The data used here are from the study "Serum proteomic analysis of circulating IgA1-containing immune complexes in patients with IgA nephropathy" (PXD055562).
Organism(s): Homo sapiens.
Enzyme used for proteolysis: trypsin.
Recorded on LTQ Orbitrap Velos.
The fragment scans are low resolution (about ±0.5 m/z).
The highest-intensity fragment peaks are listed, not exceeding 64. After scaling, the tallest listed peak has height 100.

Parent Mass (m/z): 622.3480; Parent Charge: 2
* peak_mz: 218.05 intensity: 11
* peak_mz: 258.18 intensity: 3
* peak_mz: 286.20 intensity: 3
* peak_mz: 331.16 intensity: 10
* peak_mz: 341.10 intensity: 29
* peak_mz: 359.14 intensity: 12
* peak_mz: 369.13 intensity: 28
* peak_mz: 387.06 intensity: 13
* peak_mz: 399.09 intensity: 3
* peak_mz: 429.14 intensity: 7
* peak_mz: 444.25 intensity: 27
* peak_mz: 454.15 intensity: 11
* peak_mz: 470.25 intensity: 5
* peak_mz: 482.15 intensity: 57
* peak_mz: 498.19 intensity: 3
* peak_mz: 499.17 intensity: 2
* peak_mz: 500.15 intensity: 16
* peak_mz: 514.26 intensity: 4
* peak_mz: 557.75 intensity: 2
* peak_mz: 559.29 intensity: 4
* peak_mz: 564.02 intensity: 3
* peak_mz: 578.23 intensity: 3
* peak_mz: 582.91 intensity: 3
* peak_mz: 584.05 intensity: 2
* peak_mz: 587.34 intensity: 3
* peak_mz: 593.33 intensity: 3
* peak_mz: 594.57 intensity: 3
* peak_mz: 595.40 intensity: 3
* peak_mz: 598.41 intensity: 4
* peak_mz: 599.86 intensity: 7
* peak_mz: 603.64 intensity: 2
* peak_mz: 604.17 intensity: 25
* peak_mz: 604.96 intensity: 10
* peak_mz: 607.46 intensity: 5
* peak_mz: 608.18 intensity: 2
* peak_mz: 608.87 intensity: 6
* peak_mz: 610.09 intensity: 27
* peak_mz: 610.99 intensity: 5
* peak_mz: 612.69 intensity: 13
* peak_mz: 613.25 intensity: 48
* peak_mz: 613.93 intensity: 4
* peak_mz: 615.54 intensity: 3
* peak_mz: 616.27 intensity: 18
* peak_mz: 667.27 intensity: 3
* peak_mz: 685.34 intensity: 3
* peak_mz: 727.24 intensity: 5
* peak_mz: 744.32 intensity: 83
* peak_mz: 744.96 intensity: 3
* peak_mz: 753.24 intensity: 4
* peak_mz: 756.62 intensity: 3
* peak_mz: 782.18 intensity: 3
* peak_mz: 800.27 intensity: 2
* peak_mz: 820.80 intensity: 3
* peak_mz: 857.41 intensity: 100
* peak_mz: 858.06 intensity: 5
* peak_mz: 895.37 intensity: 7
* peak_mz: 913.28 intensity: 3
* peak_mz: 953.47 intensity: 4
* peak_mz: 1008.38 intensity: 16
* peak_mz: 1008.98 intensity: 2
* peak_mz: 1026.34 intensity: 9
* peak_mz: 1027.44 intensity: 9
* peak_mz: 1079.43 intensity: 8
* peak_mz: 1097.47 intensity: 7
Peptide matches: {"KEEIQQLLDK": "tentative", "QEEILKEINK": "tentative", "EKEIQQLLDK": "speculative"}
Assigned peaks, assuming the first:
* peak_mz: 218.05 intensity: 11 ann: ?
* peak_mz: 258.18 intensity: 3 ann: b2
* peak_mz: 286.20 intensity: 3 ann: ?
* peak_mz: 331.16 intensity: 10 ann: ?
* peak_mz: 341.10 intensity: 29 ann: ?
* peak_mz: 359.14 intensity: 12 ann: a3
* peak_mz: 369.13 intensity: 28 ann: b3-H2O
* peak_mz: 387.06 intensity: 13 ann: b3
* peak_mz: 399.09 intensity: 3 ann: ?
* peak_mz: 429.14 intensity: 7 ann: y7^2
* peak_mz: 444.25 intensity: 27 ann: ?
* peak_mz: 454.15 intensity: 11 ann: ?
* peak_mz: 470.25 intensity: 5 ann: y4-H2O
* peak_mz: 482.15 intensity: 57 ann: b4-H2O
* peak_mz: 498.19 intensity: 3 ann: ?
* peak_mz: 499.17 intensity: 2 ann: ?
* peak_mz: 500.15 intensity: 16 ann: b4
* peak_mz: 514.26 intensity: 4 ann: ?
* peak_mz: 557.75 intensity: 2 ann: ?
* peak_mz: 559.29 intensity: 4 ann: ?
* peak_mz: 564.02 intensity: 3 ann: ?
* peak_mz: 578.23 intensity: 3 ann: ?
* peak_mz: 582.91 intensity: 3 ann: ?
* peak_mz: 584.05 intensity: 2 ann: ?
* peak_mz: 587.34 intensity: 3 ann: ?
* peak_mz: 593.33 intensity: 3 ann: ?
* peak_mz: 594.57 intensity: 3 ann: ?
* peak_mz: 595.40 intensity: 3 ann: ?
* peak_mz: 598.41 intensity: 4 ann: ?
* peak_mz: 599.86 intensity: 7 ann: ?
* peak_mz: 603.64 intensity: 2 ann: ?
* peak_mz: 604.17 intensity: 25 ann: ?
* peak_mz: 604.96 intensity: 10 ann: ?
* peak_mz: 607.46 intensity: 5 ann: ?
* peak_mz: 608.18 intensity: 2 ann: ?
* peak_mz: 608.87 intensity: 6 ann: ?
* peak_mz: 610.09 intensity: 27 ann: ?
* peak_mz: 610.99 intensity: 5 ann: ?
* peak_mz: 612.69 intensity: 13 ann: ?
* peak_mz: 613.25 intensity: 48 ann: p-H2O^2
* peak_mz: 613.93 intensity: 4 ann: ?
* peak_mz: 615.54 intensity: 3 ann: ?
* peak_mz: 616.27 intensity: 18 ann: y5
* peak_mz: 667.27 intensity: 3 ann: ?
* peak_mz: 685.34 intensity: 3 ann: ?
* peak_mz: 727.24 intensity: 5 ann: y6-NH3
* peak_mz: 744.32 intensity: 83 ann: y6
* peak_mz: 744.96 intensity: 3 ann: ?
* peak_mz: 753.24 intensity: 4 ann: ?
* peak_mz: 756.62 intensity: 3 ann: ?
* peak_mz: 782.18 intensity: 3 ann: ?
* peak_mz: 800.27 intensity: 2 ann: ?
* peak_mz: 820.80 intensity: 3 ann: ?
* peak_mz: 857.41 intensity: 100 ann: y7
* peak_mz: 858.06 intensity: 5 ann: ?
* peak_mz: 895.37 intensity: 7 ann: ?
* peak_mz: 913.28 intensity: 3 ann: ?
* peak_mz: 953.47 intensity: 4 ann: ?
* peak_mz: 1008.38 intensity: 16 ann: ?
* peak_mz: 1008.98 intensity: 2 ann: ?
* peak_mz: 1026.34 intensity: 9 ann: ?
* peak_mz: 1027.44 intensity: 9 ann: ?
* peak_mz: 1079.43 intensity: 8 ann: b9-H2O
* peak_mz: 1097.47 intensity: 7 ann: ?